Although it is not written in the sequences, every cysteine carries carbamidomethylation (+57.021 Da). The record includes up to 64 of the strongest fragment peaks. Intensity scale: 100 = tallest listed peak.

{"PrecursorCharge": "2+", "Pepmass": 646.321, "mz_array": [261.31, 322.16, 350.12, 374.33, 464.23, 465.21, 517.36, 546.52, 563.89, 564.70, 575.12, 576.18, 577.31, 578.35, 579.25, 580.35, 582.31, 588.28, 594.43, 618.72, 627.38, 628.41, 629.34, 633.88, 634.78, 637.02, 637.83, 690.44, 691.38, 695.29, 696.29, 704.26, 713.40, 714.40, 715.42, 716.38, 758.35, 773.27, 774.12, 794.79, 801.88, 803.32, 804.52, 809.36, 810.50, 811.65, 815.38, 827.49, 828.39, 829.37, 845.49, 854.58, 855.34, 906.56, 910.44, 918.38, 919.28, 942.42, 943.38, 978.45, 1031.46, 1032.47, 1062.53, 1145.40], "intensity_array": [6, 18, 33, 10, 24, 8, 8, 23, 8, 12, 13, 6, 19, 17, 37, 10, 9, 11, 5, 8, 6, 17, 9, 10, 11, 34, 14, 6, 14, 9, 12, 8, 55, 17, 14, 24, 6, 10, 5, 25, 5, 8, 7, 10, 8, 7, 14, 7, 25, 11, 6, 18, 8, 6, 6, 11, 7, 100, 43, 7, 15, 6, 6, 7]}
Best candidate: YWNDPEILNK 0.99
Modifications: none; Cleavages seen: 7 of 9; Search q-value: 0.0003
Ions assigned: 261.31 -> y2, 322.16 -> a2, 350.12 -> b2, 374.33 -> y3, 464.23 -> b3, 465.21 -> b3 isotope, 564.70 -> y9²⁺, 579.25 -> b4, 580.35 -> b4 isotope, 637.02 -> prec-H2O²⁺, 713.40 -> y6, 714.40 -> y6 isotope, 828.39 -> y7, 829.37 -> y7 isotope, 918.38 -> b7, 919.28 -> b7 isotope, 942.42 -> y8, 943.38 -> y8 isotope, 1031.46 -> b8, 1032.47 -> b8 isotope, 1145.40 -> b9

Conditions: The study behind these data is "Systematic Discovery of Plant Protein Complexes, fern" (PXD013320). The sample was obtained from Ceratopteris richardii. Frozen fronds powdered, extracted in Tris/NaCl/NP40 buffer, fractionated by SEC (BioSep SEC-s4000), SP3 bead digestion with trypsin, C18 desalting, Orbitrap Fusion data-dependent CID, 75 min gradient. Sample details: run type: fraction series; material: frond extract; extract: native extract, size exclusion chromatography. The protease used was trypsin. MS instrument: Orbitrap Fusion. Fragment tolerance: 0.5 m/z.